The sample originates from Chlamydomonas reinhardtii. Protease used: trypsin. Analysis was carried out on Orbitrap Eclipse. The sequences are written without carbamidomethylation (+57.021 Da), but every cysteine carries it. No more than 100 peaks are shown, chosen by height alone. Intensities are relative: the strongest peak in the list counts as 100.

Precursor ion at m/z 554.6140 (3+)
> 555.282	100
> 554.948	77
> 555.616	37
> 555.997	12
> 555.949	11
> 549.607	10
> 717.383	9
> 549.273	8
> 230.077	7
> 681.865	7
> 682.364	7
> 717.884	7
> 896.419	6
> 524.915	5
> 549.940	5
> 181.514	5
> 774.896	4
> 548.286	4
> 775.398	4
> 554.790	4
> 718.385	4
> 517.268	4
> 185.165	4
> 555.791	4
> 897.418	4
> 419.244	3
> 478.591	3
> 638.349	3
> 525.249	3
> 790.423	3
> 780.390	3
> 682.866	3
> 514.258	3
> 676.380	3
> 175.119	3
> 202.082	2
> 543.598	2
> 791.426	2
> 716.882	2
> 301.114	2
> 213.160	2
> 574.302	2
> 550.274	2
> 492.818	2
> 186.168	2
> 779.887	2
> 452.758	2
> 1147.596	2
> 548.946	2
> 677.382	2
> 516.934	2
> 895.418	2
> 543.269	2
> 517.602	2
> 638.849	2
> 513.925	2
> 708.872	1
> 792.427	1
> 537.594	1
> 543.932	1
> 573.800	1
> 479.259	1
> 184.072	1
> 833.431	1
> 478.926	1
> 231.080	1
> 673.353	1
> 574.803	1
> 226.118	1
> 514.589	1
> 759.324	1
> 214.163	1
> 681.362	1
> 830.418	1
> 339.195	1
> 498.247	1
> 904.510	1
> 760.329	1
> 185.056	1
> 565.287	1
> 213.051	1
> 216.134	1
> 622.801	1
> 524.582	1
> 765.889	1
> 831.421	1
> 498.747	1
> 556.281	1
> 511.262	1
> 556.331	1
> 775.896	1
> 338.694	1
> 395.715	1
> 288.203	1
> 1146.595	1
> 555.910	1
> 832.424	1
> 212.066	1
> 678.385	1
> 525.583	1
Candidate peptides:
1. NDASKNELNKEMLR	99%
Monoisotopic mass: 1660.8203 Da
Error: -0.1 ppm
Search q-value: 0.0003
Observed mass: 1660.820 Da
Marked peaks:
m/z 175.119: y1
m/z 202.082: a2
m/z 212.066: b2-H2O
m/z 213.051: b2-NH3
m/z 230.077: b2
m/z 231.080: b2 isotope
m/z 288.203: y2
m/z 301.114: b3
m/z 338.694: y5²⁺
m/z 395.715: y6²⁺
m/z 419.244: y3
m/z 548.286: y4
m/z 565.287: y9-NH3²⁺
m/z 573.800: y9²⁺
m/z 676.380: y5
m/z 677.382: y5 isotope
m/z 678.385: y5 2nd isotope
m/z 681.362: y11²⁺
m/z 716.882: y12²⁺
m/z 759.324: b7
m/z 760.329: b7 isotope
m/z 765.889: y13-NH3²⁺
m/z 790.423: y6
m/z 791.426: y6 isotope
m/z 792.427: y6 2nd isotope
m/z 831.421: prec²⁺
m/z 1146.595: y9